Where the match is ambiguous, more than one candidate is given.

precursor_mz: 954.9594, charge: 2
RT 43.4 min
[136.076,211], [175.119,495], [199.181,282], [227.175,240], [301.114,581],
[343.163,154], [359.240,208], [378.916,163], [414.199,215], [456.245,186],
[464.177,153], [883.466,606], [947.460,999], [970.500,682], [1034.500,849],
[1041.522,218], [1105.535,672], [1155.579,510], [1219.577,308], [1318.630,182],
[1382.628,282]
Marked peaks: y1 +R at 175.119, y3 +AL at 359.240, y9 at 947.460, y10 +S at 1034.500, y11 +A at 1105.535, y12 +N at 1219.577, y13 +Y at 1382.628, b2 +II at 227.175, b4 +ND at 456.245, y9-64 at 883.466, y10-64 at 970.500, y12-64 at 1155.579, y13-64 at 1318.630, a2 at 199.181, int(NDA) at 301.114, int(IND) at 343.163, int(INDA) at 414.199, int(NDAY) at 464.177, Y immonium at 136.076
Best hit: IINDAYNASPDSM(ox)AAALR, confident, 99%
Molecular formula: C80H129N23O29S
Explained intensity: 95%
Neutral mass: 1907.904 Da
Order not shown by the fragments: N3-D4, P10-A15, A16-L17

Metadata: Sample source (organism): Microbacterium sp. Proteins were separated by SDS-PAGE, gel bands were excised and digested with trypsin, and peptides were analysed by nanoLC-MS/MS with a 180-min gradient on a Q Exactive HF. Sample details: strain: HG3. Digestion protease: trypsin. The mass spectrometer used for acquisition was Q Exactive HF.